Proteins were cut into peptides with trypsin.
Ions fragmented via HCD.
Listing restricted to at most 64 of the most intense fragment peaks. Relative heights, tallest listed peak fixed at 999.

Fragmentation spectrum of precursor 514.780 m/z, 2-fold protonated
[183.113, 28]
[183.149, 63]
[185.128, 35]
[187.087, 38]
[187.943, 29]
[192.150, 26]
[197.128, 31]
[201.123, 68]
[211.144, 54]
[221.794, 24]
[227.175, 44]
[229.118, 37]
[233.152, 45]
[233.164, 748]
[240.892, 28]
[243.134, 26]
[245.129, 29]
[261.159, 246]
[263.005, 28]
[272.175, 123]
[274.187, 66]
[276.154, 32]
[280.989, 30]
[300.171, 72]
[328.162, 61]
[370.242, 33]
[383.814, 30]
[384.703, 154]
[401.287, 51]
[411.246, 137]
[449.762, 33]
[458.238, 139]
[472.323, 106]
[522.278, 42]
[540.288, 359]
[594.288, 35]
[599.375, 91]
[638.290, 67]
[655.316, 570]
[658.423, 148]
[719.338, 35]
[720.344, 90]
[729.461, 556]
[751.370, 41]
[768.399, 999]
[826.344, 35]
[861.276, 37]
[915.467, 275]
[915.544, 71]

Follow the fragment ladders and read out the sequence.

The uncharged mass of the precursor at m/z 514.780 (2+) is 1027.545 Da.

Start at 19.018 (water plus a proton) and follow the y series from the C-terminus:
y2 274.187: +255.169 = a gap that fits R + V (order open)
y3 411.246: +137.059 = H
y4 540.288: +129.042 = E
y5 655.316: +115.028 = D
y6 768.399: +113.083 = L/I
y7 915.467: +147.068 = F
Intact peptide (MH+) less the final y ion: 113.09 = L/I

Result: LFLDEH[255.169 Da], incomplete where a mass is shown. Each L may be isoleucine.

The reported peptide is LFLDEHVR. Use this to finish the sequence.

Gap 255.169 -> VR (255.170)
The peptide's calculated mass is 1027.545 Da.

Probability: 99%
Assigned peaks:
201.123  internal-LD-CO
229.118  internal-LD
233.164  a2
261.159  b2
274.187  y2
328.162  y5++
384.703  y6++
411.246  y3
458.238  y7++
522.278  y4-H2O
540.288  y4
638.290  y5-NH3
655.316  y5
751.370  y6-NH3
768.399  y6
915.467  y7